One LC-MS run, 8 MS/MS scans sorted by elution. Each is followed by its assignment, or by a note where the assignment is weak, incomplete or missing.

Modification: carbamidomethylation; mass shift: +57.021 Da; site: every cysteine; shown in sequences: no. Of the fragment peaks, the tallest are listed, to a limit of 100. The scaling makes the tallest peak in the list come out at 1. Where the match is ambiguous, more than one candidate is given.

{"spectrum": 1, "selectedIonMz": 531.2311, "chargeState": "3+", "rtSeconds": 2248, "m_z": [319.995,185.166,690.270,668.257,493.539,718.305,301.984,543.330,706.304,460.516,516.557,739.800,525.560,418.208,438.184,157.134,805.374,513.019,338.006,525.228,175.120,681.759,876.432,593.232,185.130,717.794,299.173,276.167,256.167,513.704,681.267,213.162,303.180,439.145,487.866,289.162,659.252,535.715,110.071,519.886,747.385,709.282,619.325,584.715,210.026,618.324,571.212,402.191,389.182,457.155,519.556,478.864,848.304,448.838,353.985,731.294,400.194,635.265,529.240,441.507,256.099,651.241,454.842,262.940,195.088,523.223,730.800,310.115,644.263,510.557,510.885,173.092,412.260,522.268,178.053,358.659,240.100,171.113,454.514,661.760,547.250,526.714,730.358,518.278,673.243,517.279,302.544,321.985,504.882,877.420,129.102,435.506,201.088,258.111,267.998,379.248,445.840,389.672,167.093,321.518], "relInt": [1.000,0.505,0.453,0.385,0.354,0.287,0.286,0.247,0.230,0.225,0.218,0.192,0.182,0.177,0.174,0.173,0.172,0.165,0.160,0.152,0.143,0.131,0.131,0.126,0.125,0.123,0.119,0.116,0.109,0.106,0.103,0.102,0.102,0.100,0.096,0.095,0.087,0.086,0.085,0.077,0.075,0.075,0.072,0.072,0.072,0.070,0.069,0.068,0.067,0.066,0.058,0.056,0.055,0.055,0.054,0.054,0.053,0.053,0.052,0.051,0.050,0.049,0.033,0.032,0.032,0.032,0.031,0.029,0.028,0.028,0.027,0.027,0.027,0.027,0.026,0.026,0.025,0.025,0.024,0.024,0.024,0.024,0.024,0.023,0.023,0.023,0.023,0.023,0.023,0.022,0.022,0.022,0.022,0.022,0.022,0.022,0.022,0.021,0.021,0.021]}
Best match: no confident match
Measured neutral mass: 1590.671 Da

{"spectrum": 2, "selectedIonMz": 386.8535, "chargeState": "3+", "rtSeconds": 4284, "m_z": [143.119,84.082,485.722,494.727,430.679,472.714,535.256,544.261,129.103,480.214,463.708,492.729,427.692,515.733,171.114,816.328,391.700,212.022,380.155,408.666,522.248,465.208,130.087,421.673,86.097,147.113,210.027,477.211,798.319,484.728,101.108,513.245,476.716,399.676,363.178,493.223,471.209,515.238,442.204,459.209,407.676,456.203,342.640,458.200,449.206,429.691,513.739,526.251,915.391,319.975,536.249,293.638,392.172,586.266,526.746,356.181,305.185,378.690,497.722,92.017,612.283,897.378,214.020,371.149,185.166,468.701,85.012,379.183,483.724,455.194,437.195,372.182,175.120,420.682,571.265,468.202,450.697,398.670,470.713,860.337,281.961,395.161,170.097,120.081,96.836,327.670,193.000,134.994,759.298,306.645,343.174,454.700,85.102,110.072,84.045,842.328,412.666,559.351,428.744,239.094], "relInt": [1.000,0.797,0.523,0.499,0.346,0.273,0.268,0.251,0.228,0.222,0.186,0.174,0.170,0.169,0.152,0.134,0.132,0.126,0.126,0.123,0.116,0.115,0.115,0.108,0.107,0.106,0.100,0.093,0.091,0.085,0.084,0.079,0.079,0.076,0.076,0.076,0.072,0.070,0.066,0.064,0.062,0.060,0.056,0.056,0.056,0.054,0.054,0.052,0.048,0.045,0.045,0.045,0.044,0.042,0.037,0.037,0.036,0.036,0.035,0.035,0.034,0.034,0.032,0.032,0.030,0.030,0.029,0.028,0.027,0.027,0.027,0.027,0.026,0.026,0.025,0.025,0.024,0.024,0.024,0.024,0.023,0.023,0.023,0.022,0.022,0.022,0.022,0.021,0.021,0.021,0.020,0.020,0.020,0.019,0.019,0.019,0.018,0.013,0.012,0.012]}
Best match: no peptide assigned
Measured neutral mass: 1157.539 Da

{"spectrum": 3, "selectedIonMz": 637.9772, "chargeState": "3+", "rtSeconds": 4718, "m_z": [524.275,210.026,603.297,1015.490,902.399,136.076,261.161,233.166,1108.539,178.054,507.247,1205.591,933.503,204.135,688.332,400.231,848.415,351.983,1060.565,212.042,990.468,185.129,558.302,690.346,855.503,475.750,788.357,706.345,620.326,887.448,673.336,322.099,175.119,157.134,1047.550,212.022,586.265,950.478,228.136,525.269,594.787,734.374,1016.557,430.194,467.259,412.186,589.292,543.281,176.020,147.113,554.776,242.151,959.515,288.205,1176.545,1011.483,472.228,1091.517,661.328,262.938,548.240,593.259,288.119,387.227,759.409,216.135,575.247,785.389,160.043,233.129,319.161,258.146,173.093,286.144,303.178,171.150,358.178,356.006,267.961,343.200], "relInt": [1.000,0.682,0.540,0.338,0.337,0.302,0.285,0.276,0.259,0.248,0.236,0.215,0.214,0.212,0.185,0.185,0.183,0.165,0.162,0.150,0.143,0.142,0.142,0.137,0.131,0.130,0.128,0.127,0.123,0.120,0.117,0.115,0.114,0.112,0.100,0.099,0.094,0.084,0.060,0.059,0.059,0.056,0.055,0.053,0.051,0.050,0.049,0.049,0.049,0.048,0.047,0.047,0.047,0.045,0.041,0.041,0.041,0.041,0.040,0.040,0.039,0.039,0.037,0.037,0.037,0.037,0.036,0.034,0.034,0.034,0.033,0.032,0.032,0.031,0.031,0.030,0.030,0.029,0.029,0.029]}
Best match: IATEGAYPPYNNLTSDGK picked at isotope +1 - almost certain
Elemental formula: C84H127N21O30; Measured neutral mass: 1910.910 Da (M+1 peak)
Marked peaks: {"immonium Y": 136.076, "y1": 147.113, "a2": 157.134, "b2": 185.129, "y2": 204.135, "int TEG": 288.119, "y3": 319.161, "int YPP": 358.178, "y5": 507.247, "b6-18": 525.269, "b6": 543.281, "y10^2+": 554.776, "int PPYNN": 586.265, "y11-17^2+": 594.787, "y11^2+": 603.297, "y6": 620.326, "b7-18": 688.332, "b7": 706.345, "y7": 734.374, "b8-18": 785.389, "y8": 848.415, "y9": 1011.483, "y10-17": 1091.517, "y10": 1108.539, "y11": 1205.591}

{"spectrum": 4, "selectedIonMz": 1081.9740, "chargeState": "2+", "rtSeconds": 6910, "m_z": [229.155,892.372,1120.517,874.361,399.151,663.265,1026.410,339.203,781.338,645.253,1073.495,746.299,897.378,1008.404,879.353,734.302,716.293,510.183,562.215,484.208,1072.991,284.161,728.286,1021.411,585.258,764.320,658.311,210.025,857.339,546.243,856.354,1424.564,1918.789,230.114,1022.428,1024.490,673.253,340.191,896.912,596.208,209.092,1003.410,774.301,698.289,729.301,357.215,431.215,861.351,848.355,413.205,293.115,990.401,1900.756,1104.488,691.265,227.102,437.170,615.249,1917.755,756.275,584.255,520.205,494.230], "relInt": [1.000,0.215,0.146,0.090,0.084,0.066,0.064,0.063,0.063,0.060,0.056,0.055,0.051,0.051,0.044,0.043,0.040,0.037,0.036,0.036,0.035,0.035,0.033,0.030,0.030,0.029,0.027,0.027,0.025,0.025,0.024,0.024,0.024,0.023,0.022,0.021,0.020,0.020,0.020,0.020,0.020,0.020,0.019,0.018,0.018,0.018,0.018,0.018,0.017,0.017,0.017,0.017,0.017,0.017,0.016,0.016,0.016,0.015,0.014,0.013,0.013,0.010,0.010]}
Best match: TSIEDGMYEP[Oxidation]EGDYTTQPL picked at isotope +1 - highly likely
Elemental formula: C92H136N20O38S; Measured neutral mass: 2161.933 Da (M+1 peak)
Marked peaks: {"y2": 229.155, "int TQ": 230.114, "b3-18": 284.161, "int YE": 293.115, "y3-18": 339.203, "y3-17": 340.191, "y3": 357.215, "b4-18": 413.205, "b4": 431.215, "int GDYT": 437.170, "int YTTQ": 494.230, "b5": 546.243, "b6-18": 585.258, "b7-18": 716.293, "b7": 734.302, "b8-18": 879.353, "b8": 897.378, "b9-18": 1008.404, "b9": 1026.410}

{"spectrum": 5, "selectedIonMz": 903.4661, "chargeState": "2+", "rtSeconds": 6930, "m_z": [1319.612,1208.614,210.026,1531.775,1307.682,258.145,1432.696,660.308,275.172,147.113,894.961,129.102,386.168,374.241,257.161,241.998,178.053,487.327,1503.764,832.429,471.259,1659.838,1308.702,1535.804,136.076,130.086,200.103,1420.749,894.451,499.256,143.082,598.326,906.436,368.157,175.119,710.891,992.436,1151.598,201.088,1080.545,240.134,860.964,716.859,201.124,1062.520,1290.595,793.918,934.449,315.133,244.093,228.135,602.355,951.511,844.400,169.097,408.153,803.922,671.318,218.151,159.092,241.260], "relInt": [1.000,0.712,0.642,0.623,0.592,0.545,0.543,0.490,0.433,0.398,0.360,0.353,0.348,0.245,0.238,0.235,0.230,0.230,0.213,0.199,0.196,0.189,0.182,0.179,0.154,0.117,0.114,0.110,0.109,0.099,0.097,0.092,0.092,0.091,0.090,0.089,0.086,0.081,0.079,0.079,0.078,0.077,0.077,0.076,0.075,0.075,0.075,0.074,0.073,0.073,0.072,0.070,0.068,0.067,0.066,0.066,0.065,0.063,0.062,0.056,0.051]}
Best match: AAGADIVGAEDLVDIVQK with a sodium ion in place of a proton (+21.982 Da) (unlocalised) - highly likely
Measured neutral mass: 1804.918 Da
Marked peaks: {"y1-18": 129.102, "y1-17": 130.086, "b2": 143.082, "y1": 147.113, "b3": 200.103, "int AE": 201.088, "int VQ": 228.135, "int GAD": 244.093, "y2-18": 257.161, "y2-17": 258.145, "y2": 275.172, "int AGAD": 315.133, "b5-18": 368.157, "y3": 374.241, "b5": 386.168, "a6": 471.259, "y4": 487.327, "b6": 499.256, "b7": 598.326, "y5": 602.355, "y13^2+": 710.891, "y15^2+": 803.922, "y16^2+": 832.429, "parent-18^2+": 894.451, "parent-17^2+": 894.961, "y8": 951.511, "b11": 992.436, "y9": 1080.545, "y10": 1151.598, "y11": 1208.614, "y12": 1307.682, "b14": 1319.612, "y13": 1420.749, "b15": 1432.696, "a16": 1503.764, "b16": 1531.775, "y14": 1535.804, "b17": 1659.838}

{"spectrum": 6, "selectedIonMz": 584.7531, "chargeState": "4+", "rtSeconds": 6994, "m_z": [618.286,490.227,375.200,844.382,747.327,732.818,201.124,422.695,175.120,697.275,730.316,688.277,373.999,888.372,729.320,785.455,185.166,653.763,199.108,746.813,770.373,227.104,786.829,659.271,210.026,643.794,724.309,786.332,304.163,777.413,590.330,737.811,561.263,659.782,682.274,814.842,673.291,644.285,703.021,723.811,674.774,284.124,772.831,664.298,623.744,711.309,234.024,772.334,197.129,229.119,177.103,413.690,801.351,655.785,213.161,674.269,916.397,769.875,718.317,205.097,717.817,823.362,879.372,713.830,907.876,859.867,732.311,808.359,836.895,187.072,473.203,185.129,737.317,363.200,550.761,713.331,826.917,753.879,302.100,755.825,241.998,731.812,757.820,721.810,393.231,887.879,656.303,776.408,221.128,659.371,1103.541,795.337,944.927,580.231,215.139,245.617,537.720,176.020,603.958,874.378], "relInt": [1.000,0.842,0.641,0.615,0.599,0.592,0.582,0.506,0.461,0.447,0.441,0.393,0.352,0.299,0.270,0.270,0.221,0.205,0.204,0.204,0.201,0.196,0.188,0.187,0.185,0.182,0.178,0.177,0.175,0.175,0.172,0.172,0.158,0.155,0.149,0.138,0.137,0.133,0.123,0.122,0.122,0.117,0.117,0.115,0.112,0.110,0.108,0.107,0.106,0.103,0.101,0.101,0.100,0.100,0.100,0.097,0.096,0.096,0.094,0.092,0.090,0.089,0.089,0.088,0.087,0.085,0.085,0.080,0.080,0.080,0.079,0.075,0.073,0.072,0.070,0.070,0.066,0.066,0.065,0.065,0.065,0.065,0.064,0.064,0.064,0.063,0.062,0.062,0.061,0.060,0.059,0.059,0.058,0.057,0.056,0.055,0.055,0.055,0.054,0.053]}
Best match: FGDELETAYLESVPEGADAER with a calcium ion in place of two protons (+37.947 Da) (unlocalised) - highly likely
Measured neutral mass: 2334.983 Da
Marked peaks: {"y1": 175.120, "a2": 177.103, "b2": 205.097, "y4^2+": 245.617, "int PEG": 284.124, "int GDE": 302.100, "y2": 304.163, "y3": 375.200, "y8-18^2+": 413.690, "y8^2+": 422.695, "y4-17": 473.203, "y4": 490.227, "y5": 561.263, "y6": 618.286, "y12^2+": 655.785, "b6-18": 673.291, "y7-18": 729.320, "y13^2+": 737.317, "y7": 747.327, "y14^2+": 772.831, "y15-17^2+": 814.842, "y15^2+": 823.362, "y8": 844.382, "y16-17^2+": 879.372, "y16^2+": 887.879}

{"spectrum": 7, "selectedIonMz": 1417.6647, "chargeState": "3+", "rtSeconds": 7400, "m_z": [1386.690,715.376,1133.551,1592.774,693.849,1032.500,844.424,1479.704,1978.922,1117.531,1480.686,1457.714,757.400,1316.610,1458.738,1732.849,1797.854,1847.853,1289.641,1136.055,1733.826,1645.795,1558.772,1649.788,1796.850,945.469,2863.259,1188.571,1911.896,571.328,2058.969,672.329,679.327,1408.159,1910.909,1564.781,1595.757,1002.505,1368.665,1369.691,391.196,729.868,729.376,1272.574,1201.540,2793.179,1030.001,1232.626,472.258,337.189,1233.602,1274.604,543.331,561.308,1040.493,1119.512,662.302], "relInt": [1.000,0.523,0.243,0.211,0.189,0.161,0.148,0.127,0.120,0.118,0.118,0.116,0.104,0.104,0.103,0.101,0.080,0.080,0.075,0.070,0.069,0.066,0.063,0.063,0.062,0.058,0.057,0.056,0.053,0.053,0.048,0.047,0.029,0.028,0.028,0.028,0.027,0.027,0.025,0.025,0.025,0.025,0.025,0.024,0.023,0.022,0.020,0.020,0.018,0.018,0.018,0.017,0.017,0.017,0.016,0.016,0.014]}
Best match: SIDRVWSGTDAQYLGFNFNVMDSSTAPGVTSTEPGGLESR picked at isotope +2 - highly likely / SIDRVWSGTDAQYLGFN[Deamidated]FNVMDSSTAPGVTSTEPGGLESR picked at isotope +1 - less likely
The 1 Da shift has two readings: isotope or deamidation.
Elemental formula: C183H278N50O65S; Measured neutral mass: 4249.972 Da (M+2 peak)
Marked peaks (top candidate): {"y3": 391.196, "b4": 472.258, "y5": 561.308, "b5": 571.328, "y14^2+": 693.849, "y7": 715.376, "y15^2+": 729.376, "b6": 757.400, "b7": 844.424, "y9": 945.469, "b9": 1002.505, "y10": 1032.500, "b10": 1117.531, "y11": 1133.551, "b20^2+": 1136.055, "b11": 1188.571, "y12": 1232.626, "y13": 1289.641, "b12": 1316.610, "y14-18": 1368.665, "y14": 1386.690, "y15": 1457.714, "b13": 1479.704, "b27^2+": 1480.686, "y16": 1558.772, "a14": 1564.781, "b14": 1592.774, "y17": 1645.795, "b15": 1649.788, "y18": 1732.849, "b16": 1796.850, "b16 isotope": 1797.854, "y19": 1847.853, "b17": 1910.909, "b17 isotope": 1911.896, "y20": 1978.922, "b26": 2863.259}

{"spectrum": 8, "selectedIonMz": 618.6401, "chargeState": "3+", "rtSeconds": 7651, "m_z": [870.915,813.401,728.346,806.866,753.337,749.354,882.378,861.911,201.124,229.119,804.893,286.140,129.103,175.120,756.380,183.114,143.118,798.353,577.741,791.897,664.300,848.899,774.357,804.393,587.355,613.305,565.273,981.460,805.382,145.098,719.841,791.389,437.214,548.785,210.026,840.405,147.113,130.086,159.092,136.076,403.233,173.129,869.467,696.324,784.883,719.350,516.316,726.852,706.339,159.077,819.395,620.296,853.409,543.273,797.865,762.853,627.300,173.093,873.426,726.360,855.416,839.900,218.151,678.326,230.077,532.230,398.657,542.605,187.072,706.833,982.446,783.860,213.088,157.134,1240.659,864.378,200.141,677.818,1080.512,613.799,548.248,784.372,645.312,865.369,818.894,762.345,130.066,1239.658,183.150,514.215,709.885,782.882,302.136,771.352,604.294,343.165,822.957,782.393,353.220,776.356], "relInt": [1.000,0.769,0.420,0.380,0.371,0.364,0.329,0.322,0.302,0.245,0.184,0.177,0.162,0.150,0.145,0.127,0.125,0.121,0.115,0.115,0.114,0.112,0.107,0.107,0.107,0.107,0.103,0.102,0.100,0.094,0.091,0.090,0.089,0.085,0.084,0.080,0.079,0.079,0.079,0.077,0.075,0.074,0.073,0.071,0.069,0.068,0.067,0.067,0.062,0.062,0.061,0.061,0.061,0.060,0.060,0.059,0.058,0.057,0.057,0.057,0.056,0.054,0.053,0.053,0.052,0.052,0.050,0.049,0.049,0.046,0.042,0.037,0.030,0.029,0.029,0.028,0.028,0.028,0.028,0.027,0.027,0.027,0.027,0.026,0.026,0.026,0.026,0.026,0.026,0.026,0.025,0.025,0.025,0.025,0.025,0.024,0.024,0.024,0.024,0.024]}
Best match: IDGITEEIMNIALGQAK + a potassium ion in place of a proton (+37.956 Da) (site open) - highly likely
Measured neutral mass: 1852.898 Da
Marked peaks: {"y1-18": 129.103, "y1-17": 130.086, "y1": 147.113, "y2-18": 200.141, "a2": 201.124, "y2": 218.151, "b2": 229.119, "b3": 286.140, "y4": 403.233, "y5": 516.316, "y15^3+": 542.605, "y6": 587.355, "y11-18^2+": 604.294, "y11^2+": 613.305, "y12^2+": 677.818, "y13-18^2+": 719.350, "y13-17^2+": 719.841, "y13^2+": 728.346, "y14^2+": 784.883, "y15-18^2+": 804.393, "y15-17^2+": 804.893, "y15^2+": 813.401, "y16-18^2+": 861.911, "y16^2+": 870.915}

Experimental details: Proteins were digested with trypsin. Acquired on Q Exactive.